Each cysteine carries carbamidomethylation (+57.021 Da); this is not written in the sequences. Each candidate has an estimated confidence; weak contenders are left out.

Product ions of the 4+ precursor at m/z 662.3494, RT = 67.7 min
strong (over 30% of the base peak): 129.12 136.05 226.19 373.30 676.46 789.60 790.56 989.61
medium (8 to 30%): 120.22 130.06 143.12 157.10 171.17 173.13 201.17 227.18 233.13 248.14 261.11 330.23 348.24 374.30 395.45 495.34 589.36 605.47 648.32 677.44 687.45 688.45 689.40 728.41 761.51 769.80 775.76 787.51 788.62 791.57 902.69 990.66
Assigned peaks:
  129.12 a(1)+
  136.05 imm Y
  373.30 y(3)+
  374.30 y(3)+ isotope
  395.45 b(7)++
  495.34 b(9)++
  589.36 y(5)+
  605.47 b(5)+
  676.46 b(6)+
  677.44 b(6)+ isotope
  688.45 y(6)+
  689.40 y(6)+ isotope
  761.51 a(7)+
  787.51 y(7)+
  789.60 b(7)+
  790.56 b(7)+ isotope
  902.69 b(8)+
  989.61 b(9)+
  990.66 b(9)+ isotope
Likeliest peptide: RYTIAALLSPYSYSTTAVVTN[Deamidated]PKE
How sure: 0.85
PTMs: deamidation on N21
Chemical formula: C120H188N28O39
Matched intensity: 67%
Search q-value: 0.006
Protein match: Transthyretin (TTR, P02766)
Residues: 124-147
Taxon: Homo sapiens
Measured neutral mass: 2645.368 Da

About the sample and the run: The sample derives from Homo sapiens. Sample details: material: endomyocardial biopsy, amyloid-rich microdissected area; clinical group: cardiac amyloidosis; extract: S-Trap tryptic digest. The peptides come from proteins digested with trypsin. Run on Orbitrap Fusion, fragmented with HCD. The fragment scans are low resolution (about ±0.5 m/z).